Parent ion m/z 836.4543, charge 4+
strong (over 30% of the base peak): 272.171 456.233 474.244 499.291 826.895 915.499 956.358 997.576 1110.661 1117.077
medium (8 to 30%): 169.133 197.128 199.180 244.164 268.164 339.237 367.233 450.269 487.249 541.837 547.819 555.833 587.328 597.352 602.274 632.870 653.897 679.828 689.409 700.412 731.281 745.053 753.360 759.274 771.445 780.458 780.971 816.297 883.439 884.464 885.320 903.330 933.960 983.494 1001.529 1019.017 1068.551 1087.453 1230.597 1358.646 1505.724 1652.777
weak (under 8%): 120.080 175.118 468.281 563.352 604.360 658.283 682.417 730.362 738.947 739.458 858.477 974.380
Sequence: LIRKGNSLDIPVAVTIFFGANDSALKDENPK - 99%
PTMs: none
Elemental formula: C150H244N40O46
Protein: Isoamyl acetate-hydrolyzing esterase 1 homolog (IAH1, Q2TAA2)
Location: 69-99
Protein's organism: Homo sapiens
Order not shown by the fragments: L1-D9, G19-A20, N21-D22, S23-L25, E28-N29, P30-K31
Annotated peaks: 120.080 = imm. F | 169.133 = PV-CO internal | 197.128 = PV internal | 199.180 = a2 | 244.164 = y2 | 268.164 = PVA internal | 367.233 = PVAV internal | 468.281 = PVAVT internal | 487.249 = y4 | 499.291 = b9++ | 555.833 = b10++ | 602.274 = y5 | 604.360 = b11++ | 653.897 = b12++ | 679.828 = y13++ | 689.409 = b13++ | 730.362 = y6 | 738.947 = b14++ | 745.053 = y21+++ | 753.360 = y14++ | 780.458 = b15-H2O++ | 826.895 = y15++ | 883.439 = y16++ | 933.960 = y17++ | 983.494 = y18++ | 997.576 = b9 | 1001.529 = y9 | 1019.017 = y19++ | 1068.551 = y20++ | 1110.661 = b10 | 1117.077 = y21++ | 1230.597 = y11 | 1358.646 = y13 | 1505.724 = y14 | 1652.777 = y15

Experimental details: Taxonomy: Homo sapiens. Proteins were subjected to digestion with trypsin. Fragment ions were generated by HCD.